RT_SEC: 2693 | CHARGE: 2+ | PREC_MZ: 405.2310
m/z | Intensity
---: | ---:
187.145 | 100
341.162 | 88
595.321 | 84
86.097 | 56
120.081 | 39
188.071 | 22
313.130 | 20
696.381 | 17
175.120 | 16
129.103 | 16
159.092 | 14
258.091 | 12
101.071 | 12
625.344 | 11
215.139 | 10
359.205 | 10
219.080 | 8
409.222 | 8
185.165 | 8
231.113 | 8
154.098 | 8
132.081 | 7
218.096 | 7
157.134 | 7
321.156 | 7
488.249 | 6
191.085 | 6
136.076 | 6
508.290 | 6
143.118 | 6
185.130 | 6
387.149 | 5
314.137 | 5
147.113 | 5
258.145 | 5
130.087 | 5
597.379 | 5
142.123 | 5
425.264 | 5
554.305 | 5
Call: TISVAYR
Est. probability: 98%
Mods: none
Monoisotopic mass: 808.4443 Da
Precursor mass error: +3.9 ppm
Explained intensity: 44%
Bond coverage: 4 of 6
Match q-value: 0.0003
Precursor neutral mass: 808.447 Da
Stretches of unproven order: T1-I2, A5-Y6
Marked peaks: immonium L/I at 86.10, immonium Y at 136.08, y1 at 175.12, a2 at 187.15, b2 at 215.14, internal-SVA at 258.15, y2-NH3 at 321.16, y3 at 409.22, y4 at 508.29, y5 at 595.32

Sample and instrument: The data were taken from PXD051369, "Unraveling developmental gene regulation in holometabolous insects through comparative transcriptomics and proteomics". In terms of species, the sample is from Bombyx mori. Experimental condition: material: whole animal; time: pupa, day 3 post-pupation; stage: pupa. Digestion enzyme: trypsin. The instrument in this experiment was Orbitrap Exploris 480; ions were fragmented by HCD.